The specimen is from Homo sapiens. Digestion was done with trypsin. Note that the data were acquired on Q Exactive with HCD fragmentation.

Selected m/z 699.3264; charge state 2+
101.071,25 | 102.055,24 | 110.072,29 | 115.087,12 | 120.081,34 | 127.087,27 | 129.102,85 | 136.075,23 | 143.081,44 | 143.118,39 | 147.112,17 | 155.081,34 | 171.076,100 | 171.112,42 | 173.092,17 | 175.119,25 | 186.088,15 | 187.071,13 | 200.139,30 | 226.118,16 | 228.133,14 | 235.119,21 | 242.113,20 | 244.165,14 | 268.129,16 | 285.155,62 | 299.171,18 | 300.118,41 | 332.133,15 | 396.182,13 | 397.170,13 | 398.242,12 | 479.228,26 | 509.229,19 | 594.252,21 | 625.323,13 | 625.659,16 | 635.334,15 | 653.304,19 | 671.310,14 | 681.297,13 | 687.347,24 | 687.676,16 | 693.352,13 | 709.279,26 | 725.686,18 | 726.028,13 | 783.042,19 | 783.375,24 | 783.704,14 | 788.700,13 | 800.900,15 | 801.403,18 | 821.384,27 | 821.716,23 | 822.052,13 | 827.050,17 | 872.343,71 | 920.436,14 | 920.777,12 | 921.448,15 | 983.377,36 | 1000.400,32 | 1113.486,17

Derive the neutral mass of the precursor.
In daltons, 1396.638, from (m/z − 1.00728) × 2.

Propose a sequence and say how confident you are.
VANLQYDDGSGMK
Confidence in the match: 90%
Could also be: none found

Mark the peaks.
147.112 = y1, 479.228 = y5, 594.252 = y6, 709.279 = y7, 872.343 = y8, 1000.400 = y9, 1113.486 = y10, 171.112 = b2, 285.155 = b3, 398.242 = b4, 129.102 = y1-H2O, 983.377 = y9-NH3, 268.129 = b3-NH3, 143.118 = a2, 299.171 = ANL internal, 101.071 = imm(Q), 136.075 = imm(Y)

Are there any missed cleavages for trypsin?
Missed sites: 0.

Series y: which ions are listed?
y1, y5, y6, y7, y8, y9 and y10.

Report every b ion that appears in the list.
b2, b3 and b4.